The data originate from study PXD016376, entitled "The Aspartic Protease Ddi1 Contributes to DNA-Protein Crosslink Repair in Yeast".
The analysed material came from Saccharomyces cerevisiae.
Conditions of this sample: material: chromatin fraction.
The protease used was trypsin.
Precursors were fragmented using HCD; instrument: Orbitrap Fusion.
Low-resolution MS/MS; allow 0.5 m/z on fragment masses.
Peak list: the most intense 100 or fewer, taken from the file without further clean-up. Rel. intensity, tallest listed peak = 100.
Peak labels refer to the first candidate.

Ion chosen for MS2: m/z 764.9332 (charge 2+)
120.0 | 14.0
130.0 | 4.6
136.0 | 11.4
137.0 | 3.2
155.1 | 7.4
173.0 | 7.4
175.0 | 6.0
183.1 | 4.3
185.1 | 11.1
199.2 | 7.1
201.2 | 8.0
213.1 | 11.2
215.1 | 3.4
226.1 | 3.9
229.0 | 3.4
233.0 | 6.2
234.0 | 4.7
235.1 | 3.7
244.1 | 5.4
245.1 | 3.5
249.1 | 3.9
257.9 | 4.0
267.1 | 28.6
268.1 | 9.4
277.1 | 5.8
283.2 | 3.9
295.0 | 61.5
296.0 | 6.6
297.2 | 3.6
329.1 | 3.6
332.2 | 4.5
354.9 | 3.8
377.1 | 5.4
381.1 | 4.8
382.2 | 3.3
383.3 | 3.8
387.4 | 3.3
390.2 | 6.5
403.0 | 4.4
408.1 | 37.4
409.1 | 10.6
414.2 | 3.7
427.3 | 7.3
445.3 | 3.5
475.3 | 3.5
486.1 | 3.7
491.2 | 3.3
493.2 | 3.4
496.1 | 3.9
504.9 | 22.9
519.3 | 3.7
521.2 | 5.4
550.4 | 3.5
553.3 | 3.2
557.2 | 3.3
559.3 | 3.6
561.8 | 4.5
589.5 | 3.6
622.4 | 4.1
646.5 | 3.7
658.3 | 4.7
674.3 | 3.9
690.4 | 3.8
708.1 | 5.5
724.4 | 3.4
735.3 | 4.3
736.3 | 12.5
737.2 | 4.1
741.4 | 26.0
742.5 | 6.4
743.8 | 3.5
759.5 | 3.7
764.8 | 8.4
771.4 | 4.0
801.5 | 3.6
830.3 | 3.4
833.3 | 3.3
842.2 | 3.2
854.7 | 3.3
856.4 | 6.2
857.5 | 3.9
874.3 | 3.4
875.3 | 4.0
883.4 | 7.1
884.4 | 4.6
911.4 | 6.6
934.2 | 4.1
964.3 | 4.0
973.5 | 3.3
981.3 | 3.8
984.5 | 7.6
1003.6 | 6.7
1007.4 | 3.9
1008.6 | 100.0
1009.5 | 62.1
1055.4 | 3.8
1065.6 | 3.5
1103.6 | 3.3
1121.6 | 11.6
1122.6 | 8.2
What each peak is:
y1 +R[Label:13C(6)15N(4)]: 185.1
y6: 741.4
y8 +GI: 911.4
y9 +P: 1008.6
y9^2: 504.9
y10 +L: 1121.6
b2 +MY: 295.0
b3 +I: 408.1
b4 +L: 521.2
b2-H2O: 277.1
b3-H2O: 390.2
a2: 267.1
a4: 493.2
F immonium: 120.0
Y immonium: 136.0
b3 iso1: 409.1
y6 iso1: 742.5
y9 iso1: 1009.5
y10 iso1: 1122.6
Interpretation: MYILPGIPQLFAR[Label:13C(6)15N(4)] [firm, 99%]
Modified residues: a heavy SILAC label on R13 | Calculated mass: 1527.8511 Da | Error: +0.5 ppm | Bonds covered: 6 of 12 | Protein: Uncharacterized protein YMR178W (YMR178W, Q03219) | Protein positions: 152-164 | Species: Saccharomyces cerevisiae | Observed mass: 1527.852 Da | Order not fixed by the main ion series: M1-Y2, G6-I7, P8-A12